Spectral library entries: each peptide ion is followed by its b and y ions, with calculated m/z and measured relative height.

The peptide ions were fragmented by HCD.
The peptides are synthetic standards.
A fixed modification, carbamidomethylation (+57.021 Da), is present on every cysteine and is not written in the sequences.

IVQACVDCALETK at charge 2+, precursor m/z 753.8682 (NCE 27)
#1 147.113 = 30 y1
#2 213.160 = 360 b2
#3 248.160 = 280 y2
#4 341.218 = 490 b3
#5 377.203 = 180 y3
#6 412.255 = 190 b4
#7 490.287 = 130 y4
#8 548.244 = 90 y9^2
#9 561.324 = 70 y5
#10 572.286 = 90 b5
#11 647.792 = 440 y11^2
#12 671.354 = 30 b6
#13 697.326 = 100 y12^2
#14 721.355 = 220 y6
#15 836.382 = 629 y7
#16 935.450 = 450 y8
#17 1017.449 = 20 b9
#18 1095.481 = 739 y9
#19 1166.518 = 999 y10
#20 1294.577 = 380 y11

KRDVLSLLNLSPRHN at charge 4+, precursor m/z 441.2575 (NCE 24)
#1 200.619 = 100 b3^2
#2 262.140 = 100 y4^2
#3 306.695 = 400 b5^2
#4 406.753 = 200 b7^2
#5 419.220 = 300 y7^2
#6 463.295 = 200 b8^2
#7 475.762 = 599 y8^2
#8 520.317 = 699 b9^2
#9 523.274 = 899 y4
#10 532.304 = 300 y9^2
#11 543.990 = 100 b14^3
#12 575.820 = 999 y10^2
#13 576.859 = 400 b10^2
#14 610.306 = 300 y5
#15 612.383 = 100 b5

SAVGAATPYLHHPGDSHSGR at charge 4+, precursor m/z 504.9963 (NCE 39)
#1 159.076 = 320 b2
#2 175.119 = 70 y1
#3 228.619 = 20 y4^2
#4 232.140 = 20 y2
#5 258.145 = 50 b3
#6 272.135 = 40 y5^2
#7 315.166 = 20 b4
#8 319.172 = 80 y3
#9 358.160 = 20 y7^2
#10 386.203 = 20 b5
#11 406.686 = 230 y8^2
#12 454.881 = 20 y12^3
#13 456.231 = 50 y4
#14 457.241 = 20 b6
#15 475.215 = 130 y9^2
#16 487.232 = 120 y13^3
#17 520.915 = 20 y14^3
#18 543.263 = 350 y5
#19 543.745 = 90 y10^2
#20 600.287 = 90 y11^2
#21 658.290 = 50 y6
#22 681.819 = 100 y12^2
#23 715.312 = 130 y7
#24 730.345 = 210 y13^2
#25 780.869 = 30 y14^2
#26 781.373 = 20 b16^2
#27 812.365 = 999 y8
#28 816.387 = 10 y15^2
#29 949.423 = 270 y9
#30 1086.482 = 90 y10
#31 1199.566 = 20 y11

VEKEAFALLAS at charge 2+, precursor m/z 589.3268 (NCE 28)
#1 106.050 = 80 y1
#2 177.087 = 430 y2
#3 229.118 = 80 b2
#4 290.171 = 90 y3
#5 357.213 = 30 b3
#6 388.203 = 60 b7^2
#7 403.255 = 30 y4
#8 444.745 = 420 b8^2
#9 474.292 = 10 y5
#10 486.256 = 30 b4
#11 501.287 = 240 b9^2
#12 536.805 = 40 b10^2
#13 557.293 = 60 b5
#14 704.361 = 70 b6
#15 775.398 = 260 b7
#16 888.483 = 999 b8
#17 949.535 = 50 y9
#18 1001.567 = 280 b9
#19 1072.604 = 10 b10

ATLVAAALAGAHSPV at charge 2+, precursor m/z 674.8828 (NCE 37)
#1 173.092 = 541 b2
#2 215.139 = 999 y2
#3 286.176 = 624 b3
#4 302.171 = 333 y3
#5 385.245 = 500 b4
#6 439.230 = 624 y4
#7 456.282 = 291 b5
#8 510.267 = 83 y5
#9 527.319 = 250 b6
#10 567.289 = 416 y6
#11 598.356 = 125 b7
#12 638.326 = 458 y7
#13 711.440 = 42 b8
#14 751.410 = 458 y8
#15 822.447 = 333 y9
#16 893.484 = 333 y10
#17 964.521 = 541 y11
#18 1063.589 = 166 y12

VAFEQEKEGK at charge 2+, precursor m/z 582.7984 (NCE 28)
#1 147.113 = 90 y1
#2 171.113 = 280 b2
#3 204.134 = 210 y2
#4 318.181 = 90 b3
#5 333.177 = 70 y3
#6 359.690 = 20 y6^2
#7 424.211 = 40 y7^2
#8 447.224 = 40 b4
#9 461.272 = 80 y4
#10 497.746 = 999 y8^2
#11 533.264 = 569 y9^2
#12 575.282 = 20 b5
#13 590.314 = 110 y5
#14 704.325 = 40 b6
#15 718.373 = 210 y6
#16 832.420 = 20 b7
#17 847.416 = 270 y7
#18 961.463 = 100 b8
#19 994.484 = 390 y8
#20 1018.484 = 30 b9
#21 1065.521 = 110 y9

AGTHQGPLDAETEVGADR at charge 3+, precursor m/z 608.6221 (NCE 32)
#1 129.066 = 20 b2
#2 175.119 = 260 y1
#3 230.114 = 20 b3
#4 259.140 = 20 y5^2
#5 290.146 = 60 y2
#6 325.156 = 30 b7^2
#7 361.183 = 100 y3
#8 367.172 = 90 b4
#9 381.698 = 20 b8^2
#10 418.204 = 999 y4
#11 439.212 = 290 b9^2
#12 474.730 = 110 b10^2
#13 495.231 = 170 b5
#14 517.273 = 839 y5
#15 539.252 = 60 b11^2
#16 552.253 = 160 b6
#17 589.775 = 40 b12^2
#18 646.315 = 470 y6
#19 649.305 = 20 b7
#20 654.297 = 20 b13^2
#21 729.347 = 20 y14^2
#22 747.363 = 589 y7
#23 762.389 = 160 b8
#24 876.406 = 190 y8
#25 877.416 = 370 b9
#26 947.443 = 80 y9
#27 948.453 = 240 b10
#28 1062.470 = 80 y10
#29 1077.496 = 120 b11
#30 1178.544 = 10 b12
#31 1307.586 = 30 b13

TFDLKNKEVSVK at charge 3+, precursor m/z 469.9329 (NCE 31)
#1 147.113 = 240 y1
#2 246.181 = 60 y2
#3 249.123 = 130 b2
#4 333.213 = 90 y3
#5 345.213 = 10 y6^2
#6 364.150 = 80 b3
#7 402.235 = 30 y7^2
#8 432.282 = 100 y4
#9 466.282 = 190 y8^2
#10 488.759 = 20 b8^2
#11 522.824 = 340 y9^2
#12 561.324 = 80 y5
#13 580.338 = 999 y10^2
#14 653.872 = 350 y11^2
#15 689.419 = 40 y6
#16 803.462 = 120 y7
#17 931.557 = 30 y8

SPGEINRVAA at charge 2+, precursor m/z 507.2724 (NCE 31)
#1 161.092 = 80 y2
#2 185.092 = 210 b2
#3 242.114 = 90 b3
#4 371.156 = 130 b4
#5 377.696 = 120 b7^2
#6 416.262 = 30 y4
#7 427.230 = 90 b8^2
#8 462.749 = 120 b9^2
#9 463.756 = 679 y9^2
#10 484.240 = 20 b5
#11 530.305 = 290 y5
#12 643.389 = 410 y6
#13 754.384 = 70 b7
#14 772.431 = 250 y7
#15 829.453 = 999 y8
#16 853.453 = 40 b8
#17 926.505 = 60 y9

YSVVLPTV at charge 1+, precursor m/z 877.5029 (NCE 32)
#1 219.134 = 150 y2
#2 251.103 = 120 b2
#3 316.187 = 999 y3
#4 350.171 = 420 b3
#5 429.271 = 240 y4
#6 449.239 = 380 b4
#7 562.324 = 50 b5

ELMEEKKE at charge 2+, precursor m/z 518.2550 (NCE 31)
#1 148.060 = 200 y1
#2 243.134 = 320 b2
#3 276.155 = 300 y2
#4 397.192 = 380 y6^2
#5 404.250 = 340 y3
#6 444.728 = 140 b7^2
#7 453.734 = 210 y7^2
#8 533.293 = 330 y4
#9 662.336 = 609 y5
#10 793.376 = 999 y6

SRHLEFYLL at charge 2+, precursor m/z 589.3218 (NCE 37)
#1 132.102 = 120 y1
#2 244.140 = 90 b2
#3 245.186 = 260 y2
#4 247.645 = 50 b4^2
#5 312.167 = 519 b5^2
#6 381.199 = 130 b3
#7 385.701 = 300 b6^2
#8 467.233 = 90 b7^2
#9 494.283 = 120 b4
#10 623.326 = 969 b5
#11 770.394 = 999 b6
#12 933.458 = 619 b7

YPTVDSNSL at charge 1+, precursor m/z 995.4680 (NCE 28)
#1 219.134 = 30 y2
#2 261.123 = 280 b2
#3 333.177 = 40 y3
#4 362.171 = 470 b3
#5 420.209 = 50 y4
#6 461.239 = 370 b4
#7 535.236 = 80 y5
#8 576.266 = 999 b5
#9 634.304 = 200 y6
#10 663.298 = 310 b6
#11 735.352 = 70 y7
#12 777.341 = 370 b7
#13 832.405 = 500 y8
#14 864.373 = 370 b8